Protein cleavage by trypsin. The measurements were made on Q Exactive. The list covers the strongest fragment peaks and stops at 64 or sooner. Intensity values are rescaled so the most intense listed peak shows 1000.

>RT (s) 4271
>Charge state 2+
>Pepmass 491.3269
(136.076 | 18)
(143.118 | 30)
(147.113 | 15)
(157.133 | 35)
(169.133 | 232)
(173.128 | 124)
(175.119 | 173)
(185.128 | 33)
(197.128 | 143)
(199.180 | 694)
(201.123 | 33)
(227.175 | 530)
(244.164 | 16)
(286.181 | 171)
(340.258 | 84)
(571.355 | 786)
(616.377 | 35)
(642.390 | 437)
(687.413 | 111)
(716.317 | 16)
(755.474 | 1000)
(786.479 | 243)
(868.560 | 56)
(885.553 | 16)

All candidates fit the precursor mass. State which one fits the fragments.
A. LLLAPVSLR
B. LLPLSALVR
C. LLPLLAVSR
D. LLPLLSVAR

The answer is A. Looking at matched b and y ions, we get 8 for A, 4 for B, 4 for C and 4 for D.

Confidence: 99%
Fragment matches:
y7 755.474
y5 571.355
a2 199.180
b2 227.175
y6 642.390
int(PV-CO) 169.133
y1 175.119
y5(2+) 286.181
int(PV) 197.128
int(SL-CO) 173.128
b3 340.258
y8 868.560
int(LA-CO) 157.133
int(LA) 185.128
int(SL) 201.123